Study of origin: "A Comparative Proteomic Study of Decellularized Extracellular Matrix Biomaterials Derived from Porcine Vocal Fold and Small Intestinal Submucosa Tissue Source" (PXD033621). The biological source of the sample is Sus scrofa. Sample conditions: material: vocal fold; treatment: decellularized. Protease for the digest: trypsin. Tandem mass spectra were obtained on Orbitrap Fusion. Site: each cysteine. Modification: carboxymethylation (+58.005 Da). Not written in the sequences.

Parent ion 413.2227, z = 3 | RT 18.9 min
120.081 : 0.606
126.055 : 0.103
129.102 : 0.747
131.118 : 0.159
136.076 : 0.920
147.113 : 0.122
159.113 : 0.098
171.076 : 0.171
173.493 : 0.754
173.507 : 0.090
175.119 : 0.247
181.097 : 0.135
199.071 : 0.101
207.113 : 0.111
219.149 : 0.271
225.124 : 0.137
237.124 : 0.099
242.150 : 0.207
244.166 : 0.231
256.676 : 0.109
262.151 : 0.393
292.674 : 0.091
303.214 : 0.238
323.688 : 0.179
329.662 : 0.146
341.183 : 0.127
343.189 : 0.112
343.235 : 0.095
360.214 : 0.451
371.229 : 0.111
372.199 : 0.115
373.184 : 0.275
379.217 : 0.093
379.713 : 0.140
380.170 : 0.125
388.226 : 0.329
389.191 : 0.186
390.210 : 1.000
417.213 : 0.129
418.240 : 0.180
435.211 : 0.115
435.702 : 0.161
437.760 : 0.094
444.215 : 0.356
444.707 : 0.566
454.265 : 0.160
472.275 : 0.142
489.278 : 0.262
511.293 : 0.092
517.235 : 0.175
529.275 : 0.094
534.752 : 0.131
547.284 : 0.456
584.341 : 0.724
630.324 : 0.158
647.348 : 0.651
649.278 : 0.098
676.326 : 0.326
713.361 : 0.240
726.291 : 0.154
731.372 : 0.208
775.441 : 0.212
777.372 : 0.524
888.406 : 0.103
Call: ESFVKGTVQSR
Reliability: 99%
Elemental formula: C53H88N16O18
Backbone bonds with an ion: 8 of 10
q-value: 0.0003
Order not shown by the fragments: E1-S2, G6-T7
Fragment ions: 175.119: y1 | 262.151: y2 | 390.210: y3 | 489.278: y4 | 647.348: y6 | 775.441: y7 | 388.226: y7^2+ | 437.760: y8^2+ | 511.293: y9^2+ | 372.199: y3-H2O | 373.184: y3-NH3 | 379.217: y7-H2O^2+ | 379.713: y7-NH3^2+ | 199.071: b2-H2O | 630.324: b6-H2O | 731.372: b7-H2O | 120.081: immonium F